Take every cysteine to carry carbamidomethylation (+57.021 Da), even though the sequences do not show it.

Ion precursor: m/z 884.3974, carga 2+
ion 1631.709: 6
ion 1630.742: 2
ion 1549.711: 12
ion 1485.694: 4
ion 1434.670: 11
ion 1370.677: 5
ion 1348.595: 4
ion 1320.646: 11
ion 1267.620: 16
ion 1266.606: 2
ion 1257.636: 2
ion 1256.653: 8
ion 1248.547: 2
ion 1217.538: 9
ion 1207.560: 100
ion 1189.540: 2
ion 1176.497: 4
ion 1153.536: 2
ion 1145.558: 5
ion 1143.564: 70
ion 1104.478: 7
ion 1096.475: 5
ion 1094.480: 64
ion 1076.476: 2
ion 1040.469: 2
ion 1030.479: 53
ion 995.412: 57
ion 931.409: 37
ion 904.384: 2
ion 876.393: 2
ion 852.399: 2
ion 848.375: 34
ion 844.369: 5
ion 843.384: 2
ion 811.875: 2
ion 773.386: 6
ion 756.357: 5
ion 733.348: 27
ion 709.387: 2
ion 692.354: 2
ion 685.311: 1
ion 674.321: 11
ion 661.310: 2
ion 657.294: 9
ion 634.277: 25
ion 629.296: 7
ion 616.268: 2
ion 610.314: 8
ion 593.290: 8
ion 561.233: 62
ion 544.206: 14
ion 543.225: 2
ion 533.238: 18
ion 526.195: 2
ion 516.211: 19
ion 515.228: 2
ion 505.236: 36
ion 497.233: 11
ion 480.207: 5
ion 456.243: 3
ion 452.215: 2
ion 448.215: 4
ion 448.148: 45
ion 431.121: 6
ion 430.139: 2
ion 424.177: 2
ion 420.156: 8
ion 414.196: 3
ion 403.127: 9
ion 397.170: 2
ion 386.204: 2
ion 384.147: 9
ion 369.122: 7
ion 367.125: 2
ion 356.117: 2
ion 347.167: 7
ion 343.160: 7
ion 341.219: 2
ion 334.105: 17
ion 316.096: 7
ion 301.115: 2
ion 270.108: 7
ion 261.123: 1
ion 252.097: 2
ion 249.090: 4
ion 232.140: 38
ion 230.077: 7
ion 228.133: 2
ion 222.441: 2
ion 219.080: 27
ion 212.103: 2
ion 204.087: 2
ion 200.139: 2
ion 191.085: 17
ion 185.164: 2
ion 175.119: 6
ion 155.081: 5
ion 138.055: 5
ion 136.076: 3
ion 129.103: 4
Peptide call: M[Oxidation]ADNILVM[Oxidation]DVEGTDGR, probability 99%
Calculated monoisotopic mass: 1766.7815 Da
Mass error: -0.7 ppm
Backbone bonds with an ion: 14 of 15
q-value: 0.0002
Neutral mass: 1766.780 Da
Order not fixed by the main ion series: M1-A2
Peaks accounted for:
ion	m/z
y1	175.119
y2	232.140
y3	347.167
y4	448.215
y5	505.236
y6	634.277
y7	733.348
y8	848.375
y9	995.412
y10	1094.480
y11	1207.560
y12	1320.646
y14	1549.711
b2	219.080
b3	334.105
b4	448.148
b5	561.233
b6	674.321
b7	773.386
y6-H2O	616.268
y9-CH4SO	931.409
y10-CH4SO	1030.479
y10-H2O	1076.476
y11-CH4SO	1143.564
y12-CH4SO	1256.653
b2-CH4SO	155.081
b3-CH4SO	270.108
b3-H2O	316.096
b4-H2O	430.139
b4-NH3	431.121
b5-CH4SO	497.233
b5-H2O	543.225
b5-NH3	544.206
b6-NH3	657.294
b7-CH4SO	709.387
b7-NH3	756.357
a2	191.085
a4	420.156
a5	533.238
precursor-CH4SO++	852.399
internal NI-CO	200.139
internal NI	228.133
internal DN	230.077
internal ADN	301.115
internal NIL	341.219
internal DNI	343.160
internal ADNI	414.196
internal DNIL	456.243

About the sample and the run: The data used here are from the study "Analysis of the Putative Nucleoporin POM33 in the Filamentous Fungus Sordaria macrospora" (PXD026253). This one is from Sordaria macrospora. Experimental condition: material: mycelium; medium: biomalt maize medium (BMM), liquid; time: 3 days growth; extract: anti-TagRFP-T pulldown, in-gel tryptic digest. Protease: trypsin. Run on Q Exactive HF. Processing: isotope clusters collapsed and converted to charge 1; other peaks left as measured.